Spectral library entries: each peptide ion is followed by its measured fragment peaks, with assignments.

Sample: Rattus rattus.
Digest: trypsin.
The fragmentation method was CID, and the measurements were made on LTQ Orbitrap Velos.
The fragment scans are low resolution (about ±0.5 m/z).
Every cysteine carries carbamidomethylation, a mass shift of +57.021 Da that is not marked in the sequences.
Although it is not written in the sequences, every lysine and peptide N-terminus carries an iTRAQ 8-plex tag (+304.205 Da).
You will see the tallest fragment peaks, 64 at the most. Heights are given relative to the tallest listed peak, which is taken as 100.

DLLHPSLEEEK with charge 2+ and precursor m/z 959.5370
419.3 4
420.3 42 b1
451.3 11 y1
452.3 4 y1+i
505.3 6 a2
532.3 4
533.3 29 b2
534.3 4 b2+i
567.3 11
580.4 4 y2
618.4 9 a3
645.4 4
646.4 53 b3
647.4 8 b3+i
668.5 4
709.5 6 y3
754.7 3
755.5 29 a4
756.5 6
765.5 4 b4-H2O
768.5 4
778.5 7
782.7 6
783.5 57 b4
784.5 15 b4+i
796.5 24
831.5 5
838.5 4 y4
850.4 7
915.5 11
916.6 3
917.5 8
918.5 3
931.5 24
1038.6 10 y6
1039.6 4 y6+i
1117.7 6 y7-H2O
1134.7 7
1135.7 100 y7
1136.6 35 y7+i
1209.6 7 b8
1254.6 7 y8-H2O
1255.6 4
1272.6 26 y8
1273.6 14 y8+i
1338.7 6 b9
1339.7 4 b9+i
1385.7 7 y9
1386.7 4 y9+i
1467.8 10 b10
1468.7 5 b10+i
1485.7 4
1498.8 12 y10
1499.8 9 y10+i
1595.8 5
1596.8 4
1613.0 4
1613.8 33
1614.8 25
1697.8 6
1698.7 5
1699.8 14
1700.8 8
1772.0 3
Confidence in the match: almost certain

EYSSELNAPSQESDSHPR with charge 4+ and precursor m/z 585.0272
199.1 2
272.2 5 y2
342.9 2
368.4 2
377.1 2
380.9 6
409.4 2
432.7 4
433.4 3
434.3 19 b1
435.4 3 b1+i
442.0 13
450.9 7
469.5 3
480.2 8
489.5 2
496.3 6 y4
497.3 2 y4+i
498.4 3
507.4 13 b6(2+)
521.9 3 y9(2+)
526.8 2
531.2 2
546.4 8
552.3 7
591.2 2
597.3 16 b2
598.4 4 b2+i
600.0 22 b8(2+)
600.9 3
606.0 27 y11(2+)
606.9 4
611.4 2 y5
635.7 4
644.3 2
654.5 4
663.1 100 y12(2+)
663.9 12
666.3 3
684.4 11 b3
685.4 3 b3+i
698.4 5 y6
710.8 4
711.5 4
719.6 42 y13(2+)
720.4 8
753.5 5 b4-H2O
754.5 2 b4-H2O+i
771.4 4 b4
775.5 4
784.2 11 y14(2+)
785.0 2
819.1 4
827.6 11 y15(2+)
828.5 3
853.2 4
864.5 2
868.4 2
871.2 3 y16(2+)
882.6 2 b5-H2O
900.5 31 b5
901.5 9 b5+i
902.5 2
1013.5 2 b6
Confidence in the match: almost certain

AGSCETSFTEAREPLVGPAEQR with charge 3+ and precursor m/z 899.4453
303.2 10 y2
304.3 4
376.4 12 b1
433.4 4 b2
600.4 3 y5
640.3 5
657.4 14 y6
658.4 5 y6+i
662.2 37 y12(2+)
742.6 4
756.6 5 y7
770.6 4
801.5 6 b12(2+)
809.4 8 b5
810.5 4 b5+i
852.1 7
865.9 11 b13(2+)
866.7 7
867.7 4
869.5 4 y8
871.7 9
944.7 15 y17(2+)
945.6 6
966.6 40 y9
967.6 17 y9+i
968.6 5
971.2 7 b15(2+)
979.6 4 b7-H2O
1006.8 5
1009.2 4 y18(2+)
1020.7 13 b16(2+)
1021.6 6
1049.7 4
1077.6 3 y10-H2O
1078.6 4 y10-NH3
1089.3 6
1095.6 7 y10
1096.6 5 y10+i
1132.8 9 y20(2+)
1133.7 7
1152.2 5 y21-H2O(2+)
1161.2 56 y21(2+)
1162.2 26
1174.8 3
1183.8 4
1187.9 9
1188.8 7
1196.8 100
1197.7 72
1198.7 13
1238.8 9
1239.8 16
1240.5 5
1262.3 4
1266.8 6
1267.6 7
1268.9 10
1269.7 5
1275.7 8
1276.8 12
1277.8 10
1278.7 6
1374.7 7 b10
1375.7 5 b10+i
Confidence in the match: almost certain

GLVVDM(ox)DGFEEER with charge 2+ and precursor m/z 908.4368
304.2 32 y2
305.3 8
362.3 27 b1
363.3 3 b1+i
433.3 10 y3
447.4 17 a2
474.4 3
475.3 34 b2
476.3 5 b2+i
546.4 8 a3
548.4 2
562.3 2 y4
573.5 2
574.4 37 b3
575.4 7 b3+i
673.5 18 b4
674.5 5 b4+i
766.4 100 y6
767.4 41 y6+i
768.4 8
787.7 4
788.5 59 b5
789.6 20 b5+i
790.5 5
876.7 82
877.6 23
881.4 4 y7
910.6 5
964.5 28
965.5 14
966.5 3
986.6 27
987.6 11
988.6 2
1028.5 25 y8
1029.4 12 y8+i
1030.4 4
1050.6 19 b7
1051.6 10 b7+i
1052.6 4
1079.6 8 a8
1080.5 4
1143.5 7 y9
1144.5 5 y9+i
1178.5 13
1179.5 7
1242.5 11 y10
1243.5 5 y10+i
1244.5 3
1277.6 9
1278.6 5
1341.6 6 y11
1342.5 5 y11+i
1384.7 2
1390.8 2
1391.8 3
1447.7 17
1448.7 16
1449.7 5
1511.7 10
1512.7 11 b11
1513.7 5 b11+i
1533.8 4
1597.8 3
Confidence in the match: almost certain

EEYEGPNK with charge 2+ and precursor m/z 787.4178
337.2 15
349.3 19
380.4 6
392.3 6
395.2 6
434.3 32 b1
451.3 16 y1
535.2 6 a2
563.3 50 b2
564.3 11 b2+i
625.5 7
662.5 22 y3
667.5 6
671.5 7
683.5 6
685.4 8
698.5 7 a3
708.6 6 b3-H2O
719.5 72 y4
720.5 20 y4+i
726.5 35 b3
727.5 12 b3+i
733.5 10
739.2 9
751.3 12
755.3 14
756.1 17
757.3 8
827.6 9
830.6 13 y5-H2O
831.6 6
848.6 16 y5
854.6 8
855.5 74 b4
856.5 21 b4+i
912.5 23 b5
913.7 11 b5+i
1011.6 35 y6
1012.7 11 y6+i
1106.8 7
1122.6 10 y7-H2O
1123.6 22 b7 or y7-NH3
1124.7 13
1140.7 27 y7
1141.6 21 y7+i
1251.6 20
1252.6 7
1268.8 8
1269.7 100
1270.6 61
1352.8 8
1353.7 11
1354.7 18
1355.7 27
1356.8 15
1409.8 8
1411.7 6
1427.8 7
1428.8 6
1429.8 10
1430.8 6
1431.8 7
1432.7 11
1433.8 6
Confidence in the match: almost certain